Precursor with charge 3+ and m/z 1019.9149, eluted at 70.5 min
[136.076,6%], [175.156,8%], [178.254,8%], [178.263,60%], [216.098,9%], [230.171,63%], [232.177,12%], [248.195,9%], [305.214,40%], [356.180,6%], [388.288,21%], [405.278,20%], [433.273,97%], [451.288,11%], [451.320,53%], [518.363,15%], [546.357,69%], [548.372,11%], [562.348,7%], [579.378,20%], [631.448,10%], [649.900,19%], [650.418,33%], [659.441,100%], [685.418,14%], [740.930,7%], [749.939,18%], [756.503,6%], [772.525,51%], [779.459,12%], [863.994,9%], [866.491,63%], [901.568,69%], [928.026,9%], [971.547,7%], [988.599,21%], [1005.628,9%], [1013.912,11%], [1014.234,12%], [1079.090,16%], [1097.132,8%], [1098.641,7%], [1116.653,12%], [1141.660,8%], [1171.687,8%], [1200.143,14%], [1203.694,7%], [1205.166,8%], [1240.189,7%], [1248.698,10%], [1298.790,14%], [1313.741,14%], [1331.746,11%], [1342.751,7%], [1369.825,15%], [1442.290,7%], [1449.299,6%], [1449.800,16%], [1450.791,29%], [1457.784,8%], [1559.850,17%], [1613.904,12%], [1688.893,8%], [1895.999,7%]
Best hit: (+304.21)-QLLLESQSQLDEAK(+304.21)SEAQK(+304.21)
Confidence in the match: very high
Calculated mass: 3056.7175 Da; Precursor error: +1.7 ppm; Intensity explained: 73%; Bond coverage: 18 of 18; Protein match: Ribosome-binding protein 1 (Rrbp1, Q99PL5); Protein positions: 1427-1445; Residues whose order the peaks leave open: none
Fragment assignments: y1 (451.320), y2 (579.378), y3 (650.418), y4 (779.459), y5 (866.491), y6 (1298.790), y6^2 (649.900), y7 (1369.825), y7^2 (685.418), y8^2 (749.939), y9 (1613.904), y10^2 (863.994), y11^2 (928.026), y12^2 (971.547), y14^2 (1079.090), y16^2 (1200.143), b1 (433.273), b2 (546.357), b3 (659.441), b4 (772.525), b5 (901.568), b6 (988.599), b7 (1116.653), b8 (1203.694), b9 (1331.746), b11 (1559.850), b12 (1688.893), b17^2 (1240.189), y2-NH3 (562.348), y8-H2O^2 (740.930), b7-H2O (1098.641), b9-H2O (1313.741), a1 (405.278), a2 (518.363), a3 (631.448), precursor-H2O^3 (1013.912), precursor-NH3^3 (1014.234), int(SQ) (216.098), tag ion (305.214)

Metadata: organism=Mus musculus. The sample: material: heart. Digestion: trypsin. Data were collected with HCD fragmentation on Orbitrap Fusion Lumos.